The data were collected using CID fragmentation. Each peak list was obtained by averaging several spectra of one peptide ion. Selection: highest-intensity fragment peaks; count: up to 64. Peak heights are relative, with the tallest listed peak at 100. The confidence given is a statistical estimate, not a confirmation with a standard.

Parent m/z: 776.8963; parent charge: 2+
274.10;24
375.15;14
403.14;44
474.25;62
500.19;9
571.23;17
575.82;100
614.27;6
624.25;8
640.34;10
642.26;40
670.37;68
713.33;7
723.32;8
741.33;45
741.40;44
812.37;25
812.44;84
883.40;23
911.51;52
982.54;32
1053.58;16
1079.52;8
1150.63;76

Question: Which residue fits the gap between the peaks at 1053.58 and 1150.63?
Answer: The difference is 97.05, which corresponds to proline (P), residue mass 97.05.

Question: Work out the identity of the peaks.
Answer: 274.10 -> b3; 375.15 -> a4; 403.14 -> b4; 474.25 -> y4; 500.19 -> b5; 571.23 -> b6; 575.82 -> y12 2+; 614.27 -> a7; 624.25 -> b7-H2O; 640.34 -> y13 2+; 642.26 -> b7; 670.37 -> y6; 713.33 -> a8; 723.32 -> b8-H2O; 741.33 -> b8; 741.40 -> y7; 812.37 -> b9; 812.44 -> y8; 883.40 -> b10; 911.51 -> y9; 982.54 -> y10; 1053.58 -> y11; 1079.52 -> b12; 1150.63 -> y12

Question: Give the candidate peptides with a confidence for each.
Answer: SDAEPAAVAAPVPETK (high)

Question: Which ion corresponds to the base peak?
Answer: The peak at m/z 575.82 comes from y12 2+, that is, the last 12 residues (PAAVAAPVPETK), charge 2+.